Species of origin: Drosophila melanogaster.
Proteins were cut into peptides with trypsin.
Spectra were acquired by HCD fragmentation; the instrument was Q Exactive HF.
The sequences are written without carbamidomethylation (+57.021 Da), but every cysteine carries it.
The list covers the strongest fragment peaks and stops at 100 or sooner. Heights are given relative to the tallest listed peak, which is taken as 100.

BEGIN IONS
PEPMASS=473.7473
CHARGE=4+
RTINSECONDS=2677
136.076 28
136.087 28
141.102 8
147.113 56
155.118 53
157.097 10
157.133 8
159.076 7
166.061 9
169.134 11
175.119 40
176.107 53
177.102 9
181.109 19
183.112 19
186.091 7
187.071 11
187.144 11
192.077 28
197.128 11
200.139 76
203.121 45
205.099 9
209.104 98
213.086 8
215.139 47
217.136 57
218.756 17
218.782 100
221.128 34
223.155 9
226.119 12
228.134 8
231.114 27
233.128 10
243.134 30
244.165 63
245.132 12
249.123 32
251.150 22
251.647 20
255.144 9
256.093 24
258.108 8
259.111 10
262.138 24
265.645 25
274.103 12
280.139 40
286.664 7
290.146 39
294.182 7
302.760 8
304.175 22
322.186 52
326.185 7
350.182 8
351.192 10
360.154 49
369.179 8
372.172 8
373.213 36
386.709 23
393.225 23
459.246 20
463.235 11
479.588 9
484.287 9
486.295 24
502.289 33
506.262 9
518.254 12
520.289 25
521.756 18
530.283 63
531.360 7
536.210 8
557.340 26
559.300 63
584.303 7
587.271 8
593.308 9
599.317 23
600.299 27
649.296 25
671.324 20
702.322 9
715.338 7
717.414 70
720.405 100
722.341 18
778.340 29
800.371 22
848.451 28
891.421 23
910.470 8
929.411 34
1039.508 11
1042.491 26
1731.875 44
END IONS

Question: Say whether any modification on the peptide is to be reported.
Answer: Yes, oxidation on M9.

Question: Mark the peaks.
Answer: 147.11 y1 +K; 262.14 y2 +D; 181.11 y3(2+) +V; 373.21 y6(2+) +DRL; 209.10 b2 +AH; 280.14 b3 +A; 393.23 b4 +L; 530.28 b5 +H; 265.65 b5(2+); 322.19 b6(2+) +I; 386.71 b7(2+) +E; 502.29 a5

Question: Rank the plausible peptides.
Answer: AHALHIELM(ox)DDRLVDK - secure, 99%
Further peaks fit a co-eluting peptide: FTMLEEAHGVCK [z=3] - 249.12 b2; 463.24 y4; 671.32 y6; 800.37 y7; 929.41 y8; 1042.49 y9